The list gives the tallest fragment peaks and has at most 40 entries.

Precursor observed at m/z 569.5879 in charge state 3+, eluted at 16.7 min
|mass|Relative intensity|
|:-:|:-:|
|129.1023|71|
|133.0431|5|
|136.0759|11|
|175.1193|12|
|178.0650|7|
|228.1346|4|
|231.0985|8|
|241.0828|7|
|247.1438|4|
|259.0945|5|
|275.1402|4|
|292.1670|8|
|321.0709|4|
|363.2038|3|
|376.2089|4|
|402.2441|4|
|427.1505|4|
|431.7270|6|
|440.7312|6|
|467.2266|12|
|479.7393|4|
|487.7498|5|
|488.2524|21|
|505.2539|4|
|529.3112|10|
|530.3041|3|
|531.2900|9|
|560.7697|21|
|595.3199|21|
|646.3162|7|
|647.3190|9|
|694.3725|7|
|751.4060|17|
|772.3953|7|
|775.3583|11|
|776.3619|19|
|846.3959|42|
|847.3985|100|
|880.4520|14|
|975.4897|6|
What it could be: {"C[Carbamidomethyl]C[Carbamidomethyl]LDEEKNEPERK": 0.90}
Modifications: carbamidomethylation on C1 and carbamidomethylation on C2
Formula: C67H111N21O27S2
Precursor error: +1.1 ppm
Source protein: Aldehyde oxidase 3 (Aox3, G3X982)
Taxon: Mus musculus
Precursor neutral mass: 1705.742 Da
Assignments: 529.3112 = y4 | 772.3953 = y6 | 321.0709 = b2 | 129.1023 = y1-H2O | 133.0431 = a1
Apparently also in the isolation window: YKAEDEVQR (2+), giving 175.1193 = y1 | 292.1670 = b2 | 363.2038 = b3 | 402.2441 = y3 | 531.2900 = y4 | 646.3162 = y5 | 775.3583 = y6 | 846.3959 = y7

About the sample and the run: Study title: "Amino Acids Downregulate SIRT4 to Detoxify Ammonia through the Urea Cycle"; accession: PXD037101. Organism: Mus musculus. The study asks how amino acids regulate ammonia removal and shows that SIRT4 removes lysine carbamylation from ornithine transcarbamylase (OTC K307) to inactivate it. These two runs are carbamyl-lysine-enriched peptide analyses of mouse liver, used to screen for carbamylated proteins. Conditions of this sample: material: liver; extract: carbamyl-lysine peptide immunoenrichment. Peptides were produced with trypsin as the protease. The measurements used Orbitrap Fusion Lumos as the mass spectrometer and HCD for fragmentation.